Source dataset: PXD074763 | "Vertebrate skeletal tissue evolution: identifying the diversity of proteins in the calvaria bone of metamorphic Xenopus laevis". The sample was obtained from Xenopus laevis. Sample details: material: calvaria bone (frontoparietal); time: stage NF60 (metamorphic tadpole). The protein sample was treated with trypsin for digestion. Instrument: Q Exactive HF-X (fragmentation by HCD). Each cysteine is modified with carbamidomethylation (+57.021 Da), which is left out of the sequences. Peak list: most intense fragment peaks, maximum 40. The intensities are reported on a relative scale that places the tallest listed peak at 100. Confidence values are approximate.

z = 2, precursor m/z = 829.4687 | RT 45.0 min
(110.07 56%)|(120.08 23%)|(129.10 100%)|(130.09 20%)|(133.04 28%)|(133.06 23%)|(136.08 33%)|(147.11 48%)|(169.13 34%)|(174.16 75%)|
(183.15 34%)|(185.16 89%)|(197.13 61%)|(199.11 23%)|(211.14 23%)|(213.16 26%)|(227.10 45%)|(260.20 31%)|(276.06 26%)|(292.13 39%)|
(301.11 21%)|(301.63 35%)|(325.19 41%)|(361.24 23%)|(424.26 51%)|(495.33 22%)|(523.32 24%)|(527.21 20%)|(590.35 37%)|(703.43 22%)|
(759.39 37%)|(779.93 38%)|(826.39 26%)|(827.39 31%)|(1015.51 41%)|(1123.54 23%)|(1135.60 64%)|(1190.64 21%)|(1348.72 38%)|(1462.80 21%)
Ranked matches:
- VPLNVNNGFLGTATLK, probability 0.99
Modifications: none; Formula: C75H124N20O22; Neutral mass: 1656.923 Da; Residues the ladder does not order: N6-F9, G11-A13
Peak annotations:
m/z 120.08: F immonium
m/z 129.10: y1-H2O
m/z 130.09: y1-NH3
m/z 147.11: y1
m/z 169.13: a2
m/z 197.13: b2
m/z 260.20: y2
m/z 325.19: int PLN
m/z 361.24: y3
m/z 424.26: b4
m/z 495.33: a5
m/z 523.32: b5
m/z 590.35: y6
m/z 703.43: y7
m/z 779.93: y15^2
m/z 1135.60: y11
m/z 1348.72: y13